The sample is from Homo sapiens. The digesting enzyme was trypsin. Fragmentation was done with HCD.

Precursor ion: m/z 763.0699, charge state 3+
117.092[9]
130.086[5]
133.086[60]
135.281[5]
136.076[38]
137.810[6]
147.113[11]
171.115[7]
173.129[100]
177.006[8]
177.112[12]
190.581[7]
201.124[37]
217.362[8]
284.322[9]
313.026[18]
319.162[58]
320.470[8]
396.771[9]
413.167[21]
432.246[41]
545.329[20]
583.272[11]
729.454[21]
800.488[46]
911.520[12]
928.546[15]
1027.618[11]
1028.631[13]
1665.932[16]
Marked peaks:
147.113: y1 +K
319.162: y3 +GD
432.246: y4 +I
545.329: y5 +L
729.454: y7 +AI
800.488: y8 +A
928.546: y9 +Q
1027.618: y10 +V
201.124: b2 +SI
130.086: y1-NH3
911.520: y9-NH3
173.129: a2
413.167: int PDEA
583.272: int PDEAVA
136.076: imm(Y)
Potential peptides:
  SINPDEAVAYGAAVQAAILIGDK with an M+1 precursor	0.50
  SIN(deam)PDEAVAYGAAVQAAILIGDK	0.40
Source protein: Heat shock-related 70 kDa protein 2 (HSPA2, P54652); Measured neutral mass: 2286.188 Da (M+1 peak)